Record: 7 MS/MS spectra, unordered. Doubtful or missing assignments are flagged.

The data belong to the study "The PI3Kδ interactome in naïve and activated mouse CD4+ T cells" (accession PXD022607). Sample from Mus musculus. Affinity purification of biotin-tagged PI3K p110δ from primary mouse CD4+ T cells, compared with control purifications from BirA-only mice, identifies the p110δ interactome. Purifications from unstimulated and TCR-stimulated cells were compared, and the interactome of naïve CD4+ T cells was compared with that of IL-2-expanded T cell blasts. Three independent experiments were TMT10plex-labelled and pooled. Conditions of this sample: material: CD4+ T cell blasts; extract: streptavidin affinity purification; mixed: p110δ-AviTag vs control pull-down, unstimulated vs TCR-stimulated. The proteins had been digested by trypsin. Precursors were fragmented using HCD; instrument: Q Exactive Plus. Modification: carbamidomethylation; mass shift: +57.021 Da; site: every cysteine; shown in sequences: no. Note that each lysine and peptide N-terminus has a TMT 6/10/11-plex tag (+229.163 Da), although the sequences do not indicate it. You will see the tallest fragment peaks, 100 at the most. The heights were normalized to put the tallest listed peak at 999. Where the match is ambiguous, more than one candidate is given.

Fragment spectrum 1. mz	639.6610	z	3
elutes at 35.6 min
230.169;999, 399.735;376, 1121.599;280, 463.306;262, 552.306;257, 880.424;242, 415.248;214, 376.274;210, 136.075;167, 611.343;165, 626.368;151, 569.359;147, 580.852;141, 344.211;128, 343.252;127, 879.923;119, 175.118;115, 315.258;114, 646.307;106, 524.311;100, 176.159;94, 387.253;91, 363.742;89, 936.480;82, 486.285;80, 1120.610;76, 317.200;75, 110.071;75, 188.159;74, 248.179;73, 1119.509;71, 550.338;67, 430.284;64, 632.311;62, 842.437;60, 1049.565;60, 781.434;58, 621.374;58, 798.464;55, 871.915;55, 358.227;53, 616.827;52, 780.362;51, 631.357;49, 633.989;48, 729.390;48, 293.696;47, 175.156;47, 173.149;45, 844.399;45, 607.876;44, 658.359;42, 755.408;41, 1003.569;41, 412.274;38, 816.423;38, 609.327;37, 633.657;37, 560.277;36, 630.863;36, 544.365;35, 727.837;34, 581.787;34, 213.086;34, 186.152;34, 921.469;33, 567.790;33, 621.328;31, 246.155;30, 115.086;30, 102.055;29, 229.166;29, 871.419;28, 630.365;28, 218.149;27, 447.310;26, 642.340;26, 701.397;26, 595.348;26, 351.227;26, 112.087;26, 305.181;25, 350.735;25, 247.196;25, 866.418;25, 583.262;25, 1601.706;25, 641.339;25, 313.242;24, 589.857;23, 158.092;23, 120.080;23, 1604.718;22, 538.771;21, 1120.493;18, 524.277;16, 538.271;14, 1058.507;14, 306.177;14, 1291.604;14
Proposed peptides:
1. SIRPDNM(diox)SEYSK (high, 85%)
2. another sequence or form (very low, 15%)
Calculated mass: 1915.9715 Da; Order not shown by the fragments: P4-D5, N6-M7
Peak annotations: {"immonium E": 102.055, "immonium R-NH3": 112.087, "immonium Y": 136.075, "whole tag": 230.169, "b3++": 293.696, "b1": 317.200, "y1": 376.274, "b5++": 399.735, "b2-H2O": 412.274, "b2": 430.284, "y2": 463.306, "b7++": 538.271, "b3-NH3": 569.359, "b8++": 581.787, "y3": 626.368, "p-H2O+++": 633.657, "p-NH3+++": 633.989, "b9++": 646.307, "b10++": 727.837, "y4": 755.408, "b5-NH3": 781.434, "b5": 798.464, "y5": 842.437, "b7-NH3": 1058.507, "y7": 1119.509, "b9": 1291.604}

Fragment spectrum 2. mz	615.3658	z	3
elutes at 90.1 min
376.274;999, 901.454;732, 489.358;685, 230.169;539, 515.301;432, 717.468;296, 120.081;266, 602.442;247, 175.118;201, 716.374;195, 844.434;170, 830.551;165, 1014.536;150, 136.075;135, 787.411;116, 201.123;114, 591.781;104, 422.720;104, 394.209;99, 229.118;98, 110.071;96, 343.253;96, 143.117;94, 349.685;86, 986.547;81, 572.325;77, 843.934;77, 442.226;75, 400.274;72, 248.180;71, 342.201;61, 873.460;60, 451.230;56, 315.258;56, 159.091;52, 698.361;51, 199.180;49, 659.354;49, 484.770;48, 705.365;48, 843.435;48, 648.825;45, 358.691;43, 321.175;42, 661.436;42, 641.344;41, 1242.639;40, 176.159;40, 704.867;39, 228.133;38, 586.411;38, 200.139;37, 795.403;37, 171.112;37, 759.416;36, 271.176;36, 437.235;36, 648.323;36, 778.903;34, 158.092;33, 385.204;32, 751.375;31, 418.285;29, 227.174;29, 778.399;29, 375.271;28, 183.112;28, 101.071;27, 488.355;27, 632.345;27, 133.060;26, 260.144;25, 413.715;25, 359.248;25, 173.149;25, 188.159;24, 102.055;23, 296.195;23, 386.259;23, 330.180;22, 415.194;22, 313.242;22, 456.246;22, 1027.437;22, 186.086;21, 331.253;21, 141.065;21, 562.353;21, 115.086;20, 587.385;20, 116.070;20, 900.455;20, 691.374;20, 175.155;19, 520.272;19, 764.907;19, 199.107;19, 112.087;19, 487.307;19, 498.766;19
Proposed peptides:
1. LGN(deam)GSGAGGILDLLK (very high, 99%)
Calculated mass: 1843.0821 Da; Order not shown by the fragments: none
Peak annotations: {"internal-GI-CO": 143.117, "internal-GI": 171.112, "internal-GAG": 186.086, "internal-IL-CO": 199.180, "internal-LD-CO": 201.123, "internal-IL": 227.174, "internal-GGI": 228.133, "internal-LD": 229.118, "whole tag": 230.169, "a1": 315.258, "internal-ILD": 342.201, "b1": 343.253, "y1-NH3": 359.248, "y1": 376.274, "b2": 400.274, "a3": 487.307, "y2": 489.358, "b3": 515.301, "b4": 572.325, "y3": 602.442, "b5-H2O": 641.344, "b5": 659.354, "b6-H2O": 698.361, "b6": 716.374, "y4": 717.468, "a7": 759.416, "b7": 787.411, "y5": 830.551, "b8": 844.434, "a9": 873.460, "b9": 901.454, "a10": 986.547, "b10": 1014.536, "b12": 1242.639}

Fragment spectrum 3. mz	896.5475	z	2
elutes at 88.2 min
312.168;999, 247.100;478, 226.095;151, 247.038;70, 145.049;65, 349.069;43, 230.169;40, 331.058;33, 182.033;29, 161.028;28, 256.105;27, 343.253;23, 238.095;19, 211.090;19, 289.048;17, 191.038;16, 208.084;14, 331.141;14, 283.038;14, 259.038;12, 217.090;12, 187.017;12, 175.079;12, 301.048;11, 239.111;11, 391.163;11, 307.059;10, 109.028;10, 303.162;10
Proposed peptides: not identified

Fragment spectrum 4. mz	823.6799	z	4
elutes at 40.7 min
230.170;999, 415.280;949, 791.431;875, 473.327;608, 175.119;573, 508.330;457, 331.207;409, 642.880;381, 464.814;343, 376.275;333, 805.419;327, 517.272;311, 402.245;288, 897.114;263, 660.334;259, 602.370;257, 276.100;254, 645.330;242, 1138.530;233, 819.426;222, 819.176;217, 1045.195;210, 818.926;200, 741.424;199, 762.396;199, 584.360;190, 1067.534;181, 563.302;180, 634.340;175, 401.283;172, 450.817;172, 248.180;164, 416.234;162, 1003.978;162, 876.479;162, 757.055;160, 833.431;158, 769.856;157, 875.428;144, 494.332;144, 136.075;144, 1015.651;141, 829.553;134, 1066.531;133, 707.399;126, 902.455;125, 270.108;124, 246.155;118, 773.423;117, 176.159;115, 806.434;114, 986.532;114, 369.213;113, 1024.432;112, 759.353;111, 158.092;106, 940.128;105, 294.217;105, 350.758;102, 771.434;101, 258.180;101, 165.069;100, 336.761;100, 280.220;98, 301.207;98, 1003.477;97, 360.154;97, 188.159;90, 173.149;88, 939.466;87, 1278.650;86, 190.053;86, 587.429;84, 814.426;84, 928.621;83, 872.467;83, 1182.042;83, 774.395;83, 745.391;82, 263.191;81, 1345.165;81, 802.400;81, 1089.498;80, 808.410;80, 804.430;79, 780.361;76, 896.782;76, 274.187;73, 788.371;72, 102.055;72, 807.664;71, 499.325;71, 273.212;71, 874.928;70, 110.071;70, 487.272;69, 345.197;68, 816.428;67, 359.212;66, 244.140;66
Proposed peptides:
1. KLEVSPGDEQSNVETREESDEPK via the M+2 peak (high, 90%)
2. KLEVSPGDEQSN(deam)VETREESDEPK via the M+1 peak (very low, 10%)
Calculated mass: 3288.6930 Da; Order not shown by the fragments: G7-D8, S11-N12, V13-E14, T15-E18, S19-D20
Peak annotations (first sequence): {"immonium E": 102.055, "whole tag": 230.170, "internal-PGD": 270.108, "b1++": 294.217, "b2++": 350.758, "y1": 376.275, "b3++": 415.280, "b4++": 464.814, "y2": 473.327, "b5-H2O++": 499.325, "b5++": 508.330, "y3-H2O": 584.360, "b1": 587.429, "y3": 602.370, "b8++": 642.880, "y9++": 660.334, "b9++": 707.399, "b10++": 771.434, "y11++": 774.395, "y5": 804.430, "b11-NH3++": 806.434, "p-NH3++++": 818.926, "p-NH3++++ isotope": 819.176, "p-NH3++++ 2nd isotope": 819.426, "b3": 829.553, "y13++": 874.928, "y13++ isotope": 875.428, "b20+++": 896.782, "b20+++ isotope": 897.114, "b4": 928.621, "y15++": 1003.477, "y15++ isotope": 1003.978, "b5": 1015.651, "y17++": 1089.498, "b19-NH3++": 1278.650}

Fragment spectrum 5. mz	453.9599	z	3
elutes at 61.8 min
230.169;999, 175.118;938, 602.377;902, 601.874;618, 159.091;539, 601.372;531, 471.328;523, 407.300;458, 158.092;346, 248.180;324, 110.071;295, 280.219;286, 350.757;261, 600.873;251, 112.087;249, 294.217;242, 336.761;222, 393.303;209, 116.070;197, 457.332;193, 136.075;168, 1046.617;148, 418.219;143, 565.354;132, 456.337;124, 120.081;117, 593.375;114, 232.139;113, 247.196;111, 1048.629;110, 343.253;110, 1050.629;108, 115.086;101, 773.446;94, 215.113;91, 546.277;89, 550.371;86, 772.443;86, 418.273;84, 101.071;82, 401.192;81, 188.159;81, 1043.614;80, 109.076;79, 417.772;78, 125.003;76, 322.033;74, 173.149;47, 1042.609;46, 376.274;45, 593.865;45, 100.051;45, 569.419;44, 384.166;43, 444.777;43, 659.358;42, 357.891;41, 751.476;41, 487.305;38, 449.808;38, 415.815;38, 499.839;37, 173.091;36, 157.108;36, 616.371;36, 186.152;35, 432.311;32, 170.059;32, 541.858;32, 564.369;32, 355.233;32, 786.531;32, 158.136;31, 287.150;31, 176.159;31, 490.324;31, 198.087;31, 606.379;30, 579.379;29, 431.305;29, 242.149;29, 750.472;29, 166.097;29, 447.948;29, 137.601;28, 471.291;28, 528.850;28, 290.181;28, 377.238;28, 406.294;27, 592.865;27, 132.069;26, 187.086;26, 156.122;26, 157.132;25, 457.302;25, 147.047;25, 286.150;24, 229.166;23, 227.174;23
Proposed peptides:
1. KLLQWGR via the M+1 peak (very high, 99%)
Calculated mass: 1357.8600 Da; Order not shown by the fragments: none
Peak annotations: {"immonium Q": 101.071, "immonium R-NH3": 112.087, "y1-H2O": 157.108, "y1-NH3": 158.092, "immonium W": 159.091, "y1": 175.118, "y2-NH3": 215.113, "whole tag": 230.169, "y2": 232.139, "b1++": 294.217, "b2++": 350.757, "internal-LLQ": 355.233, "y3-NH3": 401.192, "b3++": 407.300, "y3": 418.219, "p-NH3+++": 447.948, "b4++": 471.328, "y4": 546.277, "b5++": 564.369, "y5": 659.358, "y6": 772.443, "y6 isotope": 773.446}

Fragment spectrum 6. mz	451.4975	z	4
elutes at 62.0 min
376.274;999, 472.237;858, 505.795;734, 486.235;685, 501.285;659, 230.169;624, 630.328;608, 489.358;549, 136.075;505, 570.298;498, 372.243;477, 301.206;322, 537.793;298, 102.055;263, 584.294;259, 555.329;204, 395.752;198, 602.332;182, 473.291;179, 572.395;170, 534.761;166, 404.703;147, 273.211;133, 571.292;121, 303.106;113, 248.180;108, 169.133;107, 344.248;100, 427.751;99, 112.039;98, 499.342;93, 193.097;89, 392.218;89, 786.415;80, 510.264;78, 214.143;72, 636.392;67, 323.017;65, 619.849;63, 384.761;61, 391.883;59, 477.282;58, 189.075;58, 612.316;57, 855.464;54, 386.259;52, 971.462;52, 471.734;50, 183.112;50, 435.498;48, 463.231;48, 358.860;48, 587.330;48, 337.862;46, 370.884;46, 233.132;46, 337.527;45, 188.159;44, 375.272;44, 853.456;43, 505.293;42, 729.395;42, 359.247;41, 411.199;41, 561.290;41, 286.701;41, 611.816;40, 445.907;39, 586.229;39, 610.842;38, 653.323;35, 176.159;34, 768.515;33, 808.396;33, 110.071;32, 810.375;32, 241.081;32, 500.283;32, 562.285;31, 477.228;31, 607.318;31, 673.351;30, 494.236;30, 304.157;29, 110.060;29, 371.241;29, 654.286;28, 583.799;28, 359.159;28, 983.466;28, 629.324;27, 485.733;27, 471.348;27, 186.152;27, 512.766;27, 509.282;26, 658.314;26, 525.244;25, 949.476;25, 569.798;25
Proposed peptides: unassigned

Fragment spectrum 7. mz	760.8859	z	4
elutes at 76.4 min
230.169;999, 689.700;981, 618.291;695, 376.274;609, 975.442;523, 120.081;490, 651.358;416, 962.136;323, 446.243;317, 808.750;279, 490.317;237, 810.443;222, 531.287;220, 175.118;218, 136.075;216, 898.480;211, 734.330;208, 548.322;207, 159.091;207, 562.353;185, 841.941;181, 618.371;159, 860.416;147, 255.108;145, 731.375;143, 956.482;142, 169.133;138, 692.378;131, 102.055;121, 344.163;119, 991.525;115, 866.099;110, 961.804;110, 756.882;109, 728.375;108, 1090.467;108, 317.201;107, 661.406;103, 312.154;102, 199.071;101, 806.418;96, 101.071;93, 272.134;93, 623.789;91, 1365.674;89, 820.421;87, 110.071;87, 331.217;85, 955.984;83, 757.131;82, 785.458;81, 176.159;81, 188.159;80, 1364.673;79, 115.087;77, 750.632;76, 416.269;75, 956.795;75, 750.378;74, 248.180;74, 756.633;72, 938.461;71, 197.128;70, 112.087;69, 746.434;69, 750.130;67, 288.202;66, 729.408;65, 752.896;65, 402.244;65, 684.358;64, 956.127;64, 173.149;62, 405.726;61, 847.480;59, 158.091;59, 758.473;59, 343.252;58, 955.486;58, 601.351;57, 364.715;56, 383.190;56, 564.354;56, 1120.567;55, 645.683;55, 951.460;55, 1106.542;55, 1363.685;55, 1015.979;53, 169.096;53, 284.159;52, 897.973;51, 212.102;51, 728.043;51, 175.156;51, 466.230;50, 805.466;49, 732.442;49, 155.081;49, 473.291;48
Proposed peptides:
1. TDGDIEDDRLAAMFRE(-h2o)FTQQNK (low, 40%)
2. TDGDIEDDRLAAMFREFT(-h2o)QQNK (very low, 30%)
3. another sequence or form (very low, 30%)
Peak annotations (first sequence): {"immonium Q": 101.071, "immonium E": 102.055, "immonium R-NH3": 112.087, "immonium F": 120.081, "whole tag": 230.169, "b1": 331.217, "y1": 376.274, "b2": 446.243, "y2-NH3": 473.291, "y2": 490.317, "y3-NH3": 601.351, "b4": 618.291, "y3": 618.371, "b9++": 623.789, "y4-NH3": 729.408, "b5": 731.375, "y4": 746.434, "p-NH3++++": 756.633, "p-NH3++++ isotope": 756.882, "p-NH3++++ 2nd isotope": 757.131, "y5": 847.480, "b6": 860.416, "y13++": 897.973, "b7": 975.442, "b8": 1090.467}